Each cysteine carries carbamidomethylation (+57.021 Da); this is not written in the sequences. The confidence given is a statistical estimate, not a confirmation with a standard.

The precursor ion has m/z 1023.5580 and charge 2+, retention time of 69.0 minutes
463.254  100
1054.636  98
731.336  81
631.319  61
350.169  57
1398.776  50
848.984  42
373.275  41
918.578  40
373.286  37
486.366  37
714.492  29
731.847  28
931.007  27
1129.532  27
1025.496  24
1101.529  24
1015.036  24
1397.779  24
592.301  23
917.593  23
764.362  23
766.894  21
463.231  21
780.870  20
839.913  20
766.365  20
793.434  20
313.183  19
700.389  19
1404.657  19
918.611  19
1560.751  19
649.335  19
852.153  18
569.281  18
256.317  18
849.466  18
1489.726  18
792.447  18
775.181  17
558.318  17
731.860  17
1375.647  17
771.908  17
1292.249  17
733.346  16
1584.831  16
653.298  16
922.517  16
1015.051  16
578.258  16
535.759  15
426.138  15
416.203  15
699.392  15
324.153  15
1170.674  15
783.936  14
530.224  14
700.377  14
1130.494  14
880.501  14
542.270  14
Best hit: SVYLWDLDHGFAGVILIK [firm]
Calculated monoisotopic mass: 2045.0986 Da; Explained intensity: 50%; Bond coverage: 10 of 17; Protein: F-actin-capping protein subunit beta (CAPZB, P47756); Residues: 118-135; Neutral mass: 2045.101 Da; Peptide ends: one end was not made by the enzyme; Residues the ladder does not order: S1-Y3, L7-D8, G10-A12, L16-K18
Interpreted peaks:
463.254  100 "b4"
1054.636  98 "y10"
731.336  81 "b13(2+)"
631.319  61 "b5-H2O"
350.169  57 "b3"
1398.776  50 "unknown"
848.984  42 "y15(2+)"
373.275  41 "unknown"
918.578  40 "unknown"
373.286  37 "y3"
486.366  37 "y4"
714.492  29 "unknown"
731.847  28 "unknown"
931.007  27 "unknown"
1129.532  27 "b9"
1025.496  24 "unknown"
1101.529  24 "a9"
1015.036  24 "parent-NH3(2+)"
1397.779  24 "y13"
592.301  23 "unknown"
917.593  23 "y9"
764.362  23 "b6"
766.894  21 "unknown"
463.231  21 "internal YLW"
780.870  20 "b14(2+)"
839.913  20 "unknown"
766.365  20 "unknown"
793.434  20 "unknown"
313.183  19 "unknown"
700.389  19 "unknown"
1404.657  19 "b12"
918.611  19 "unknown"
1560.751  19 "b14"
649.335  19 "b5"
852.153  18 "unknown"
569.281  18 "unknown"
256.317  18 "unknown"
849.466  18 "unknown"
1489.726  18 "unknown"
792.447  18 "y14(2+)"
775.181  17 "unknown"
558.318  17 "unknown"
731.860  17 "unknown"
1375.647  17 "unknown"
771.908  17 "unknown"
1292.249  17 "unknown"
733.346  16 "unknown"
1584.831  16 "unknown"
653.298  16 "unknown"
922.517  16 "unknown"
1015.051  16 "unknown"
578.258  16 "internal YLWD"
535.759  15 "unknown"
426.138  15 "unknown"
416.203  15 "unknown"
699.392  15 "y13(2+)"
324.153  15 "unknown"
1170.674  15 "unknown"
783.936  14 "unknown"
530.224  14 "internal WDLD"
700.377  14 "unknown"
1130.494  14 "unknown"
880.501  14 "unknown"
542.270  14 "unknown"

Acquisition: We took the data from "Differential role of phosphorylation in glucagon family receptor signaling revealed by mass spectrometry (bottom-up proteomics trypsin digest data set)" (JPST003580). This one is from Homo sapiens. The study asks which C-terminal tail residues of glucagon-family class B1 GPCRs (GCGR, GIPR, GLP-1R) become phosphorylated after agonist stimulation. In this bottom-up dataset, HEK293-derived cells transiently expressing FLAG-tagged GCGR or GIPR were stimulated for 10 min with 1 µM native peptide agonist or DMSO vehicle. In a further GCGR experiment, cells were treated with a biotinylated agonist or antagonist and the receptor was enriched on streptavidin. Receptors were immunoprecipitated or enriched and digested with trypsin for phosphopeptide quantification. The sample: strain: FreeStyle 293-F; material: cells; treatment: vehicle (DMSO); time: 10 min. Proteins were proteolysed with trypsin.